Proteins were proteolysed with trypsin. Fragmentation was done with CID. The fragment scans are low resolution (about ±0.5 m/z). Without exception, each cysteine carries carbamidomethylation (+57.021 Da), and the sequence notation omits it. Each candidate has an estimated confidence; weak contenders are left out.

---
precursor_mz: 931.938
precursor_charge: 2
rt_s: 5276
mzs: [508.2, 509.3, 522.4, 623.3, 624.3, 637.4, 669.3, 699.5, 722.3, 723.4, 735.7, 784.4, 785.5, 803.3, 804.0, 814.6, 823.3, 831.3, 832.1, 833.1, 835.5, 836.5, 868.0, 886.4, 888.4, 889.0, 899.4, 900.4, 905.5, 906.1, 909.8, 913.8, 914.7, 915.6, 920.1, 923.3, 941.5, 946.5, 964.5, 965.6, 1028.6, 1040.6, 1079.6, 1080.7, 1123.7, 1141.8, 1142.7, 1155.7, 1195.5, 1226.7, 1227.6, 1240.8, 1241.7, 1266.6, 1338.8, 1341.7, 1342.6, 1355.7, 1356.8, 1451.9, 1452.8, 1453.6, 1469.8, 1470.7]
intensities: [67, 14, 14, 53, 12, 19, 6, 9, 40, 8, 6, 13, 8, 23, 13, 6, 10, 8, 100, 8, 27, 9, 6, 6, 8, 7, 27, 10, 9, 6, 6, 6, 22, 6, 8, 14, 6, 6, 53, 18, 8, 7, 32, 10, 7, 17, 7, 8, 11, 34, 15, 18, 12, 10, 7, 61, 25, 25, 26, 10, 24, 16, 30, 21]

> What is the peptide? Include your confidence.
SIGK[+8.0142]QDFDEIVDYCR[+10.0083] (confidence 99%)

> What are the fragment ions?
508.2 y3, 509.3 y3 isotope, 522.4 b5, 623.3 y4, 624.3 y4 isotope, 637.4 b6, 722.3 y5, 723.4 y5 isotope, 784.4 b7, 785.5 b7 isotope, 803.3 y12^2+, 832.1 y13^2+, 835.5 y6, 836.5 y6 isotope, 888.4 y14^2+, 899.4 b8, 900.4 b8 isotope, 923.3 prec-18^2+, 946.5 y7-18, 964.5 y7, 965.6 y7 isotope, 1028.6 b9, 1079.6 y8, 1080.7 y8 isotope, 1123.7 b10-18, 1141.8 b10, 1142.7 b10 isotope, 1226.7 y9, 1227.6 y9 isotope, 1240.8 b11, 1241.7 b11 isotope, 1338.8 b12-17, 1341.7 y10, 1342.6 y10 isotope, 1355.7 b12, 1356.8 b12 isotope, 1469.8 y11, 1470.7 y11 isotope